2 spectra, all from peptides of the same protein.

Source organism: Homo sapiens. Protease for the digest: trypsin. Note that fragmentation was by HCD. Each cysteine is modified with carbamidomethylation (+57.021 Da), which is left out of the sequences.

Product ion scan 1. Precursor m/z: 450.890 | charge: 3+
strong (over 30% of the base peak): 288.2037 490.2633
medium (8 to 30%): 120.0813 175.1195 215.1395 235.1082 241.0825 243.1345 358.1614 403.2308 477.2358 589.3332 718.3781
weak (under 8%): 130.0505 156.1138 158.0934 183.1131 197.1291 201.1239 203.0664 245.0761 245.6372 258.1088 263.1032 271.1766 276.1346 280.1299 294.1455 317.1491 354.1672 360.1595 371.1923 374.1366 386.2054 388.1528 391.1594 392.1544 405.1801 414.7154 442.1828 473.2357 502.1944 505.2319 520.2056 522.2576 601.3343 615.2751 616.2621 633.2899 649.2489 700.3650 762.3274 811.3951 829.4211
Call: LEDFQEVSDLR
Match confidence: near certain, 99%
Annotation: y1 (175.1195) | y2 (288.2037) | y3 (403.2308) | y4 (490.2633) | y4 2+ (245.6372) | y5 (589.3332) | y6 (718.3781) | b2 (243.1345) | b3 (358.1614) | b4 (505.2319) | b5 (633.2899) | b6 (762.3274) | y1-NH3 (158.0934) | y2-NH3 (271.1766) | y3-NH3 (386.2054) | y4-NH3 (473.2357) | y6-H2O (700.3650) | y7-H2O 2+ (414.7154) | b5-H2O (615.2751) | b5-NH3 (616.2621) | a2 (215.1395) | a4 (477.2358) | int SD (203.0664) | int DF-CO (235.1082) | int ED (245.0761) | int QE (258.1088) | int DF (263.1032) | int FQ (276.1346) | int DFQ (391.1594) | int FQE (405.1801) | int EDFQ (520.2056) | immonium F (120.0813)

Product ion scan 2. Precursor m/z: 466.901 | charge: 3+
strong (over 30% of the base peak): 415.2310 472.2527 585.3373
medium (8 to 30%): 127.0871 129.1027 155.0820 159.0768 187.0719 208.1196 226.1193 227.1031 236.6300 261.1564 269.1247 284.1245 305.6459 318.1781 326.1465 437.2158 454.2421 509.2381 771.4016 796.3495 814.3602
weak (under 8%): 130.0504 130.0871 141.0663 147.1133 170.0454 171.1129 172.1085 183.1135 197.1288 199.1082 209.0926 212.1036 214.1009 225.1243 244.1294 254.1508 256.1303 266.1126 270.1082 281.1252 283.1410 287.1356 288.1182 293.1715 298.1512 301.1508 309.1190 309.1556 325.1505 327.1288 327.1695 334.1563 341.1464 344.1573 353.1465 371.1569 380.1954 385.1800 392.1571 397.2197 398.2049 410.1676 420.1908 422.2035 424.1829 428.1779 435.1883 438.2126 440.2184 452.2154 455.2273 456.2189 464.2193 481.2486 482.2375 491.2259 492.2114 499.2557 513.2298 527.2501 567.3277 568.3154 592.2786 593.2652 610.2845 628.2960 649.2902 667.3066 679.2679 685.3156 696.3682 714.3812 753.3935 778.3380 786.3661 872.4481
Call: GPEGSVTGELGPGNK
Match confidence: near certain, 99%
Annotation: y1 (147.1133) | y2 (261.1564) | y3 (318.1781) | y4 (415.2310) | y4 2+ (208.1196) | y5 (472.2527) | y5 2+ (236.6300) | y6 (585.3373) | y6 2+ (293.1715) | y7 (714.3812) | y8 (771.4016) | y9 (872.4481) | b2 (155.0820) | b3 (284.1245) | b4 (341.1464) | b5 (428.1779) | b6 (527.2501) | b7 (628.2960) | b8 (685.3156) | b9 (814.3602) | y1-H2O (129.1027) | y1-NH3 (130.0871) | y2-NH3 (244.1294) | y3-NH3 (301.1508) | y4-H2O (397.2197) | y4-NH3 (398.2049) | y5-NH3 (455.2273) | y6-NH3 (568.3154) | y7-H2O (696.3682) | y8-H2O (753.3935) | b3-H2O (266.1126) | b5-H2O (410.1676) | b6-H2O (509.2381) | b7-H2O (610.2845) | b8-H2O (667.3066) | b9-H2O (796.3495) | a2 (127.0871) | a3 (256.1303) | a6 (499.2557) | a9 (786.3661) | int TG-H2O (141.0663) | int TG (159.0768) | int LG (171.1129) | int EG (187.0719) | int PE-CO (199.1082) | int PE-H2O (209.0926) | int GPG (212.1036) | int PE (227.1031) | int PGN (269.1247) | int TGE-H2O (270.1082) | int TGE (288.1182) | int GPGN (326.1465) | int PEGS (371.1569)

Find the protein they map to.
Alpha-1,4-N-acetylglucosaminyltransferase (A4GNT, Q9UNA3).

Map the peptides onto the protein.
LEDFQEVSDLR (238-248), GPEGSVTGELGPGNK (326-340).

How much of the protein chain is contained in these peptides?
They cover 8% of the protein, 26 of its 340 residues.